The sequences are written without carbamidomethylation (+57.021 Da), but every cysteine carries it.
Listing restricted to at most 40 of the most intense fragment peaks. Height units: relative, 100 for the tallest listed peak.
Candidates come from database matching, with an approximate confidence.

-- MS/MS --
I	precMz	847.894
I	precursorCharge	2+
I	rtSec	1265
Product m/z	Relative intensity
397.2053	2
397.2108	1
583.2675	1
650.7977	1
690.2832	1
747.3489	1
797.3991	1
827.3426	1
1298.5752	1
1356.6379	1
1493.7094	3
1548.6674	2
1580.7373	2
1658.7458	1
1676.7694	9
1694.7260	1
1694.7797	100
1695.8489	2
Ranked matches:
1. GGSHSYTHATIAN(deam)YSK | 0.90
Mods: deamidation on N13
Molecular formula: C73H107N21O26
Monoisotopic mass: 1693.7696 Da
Matched intensity: 88%
Bond coverage: 9 of 15
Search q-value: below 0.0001
Precursor neutral mass: 1693.773 Da
Peak labels: [(397.2108, "y3"), (583.2675, "y5"), (690.2832, "b7"), (747.3489, "y13++"), (797.3991, "y7"), (827.3426, "b8"), (1298.5752, "b13"), (1356.6379, "y12"), (1493.7094, "y13"), (1548.6674, "b15"), (1580.7373, "y14"), (1694.7797, "p")]

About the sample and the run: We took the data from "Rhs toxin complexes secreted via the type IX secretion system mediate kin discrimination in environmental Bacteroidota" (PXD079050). Sample source (organism): Chryseobacterium nematophagum. Sample details: material: culture supernatant (secreted proteins); genotype: wild type; time: overnight culture; extract: TCA precipitation. Proteins were cut into peptides with trypsin. Recorded on timsTOF HT.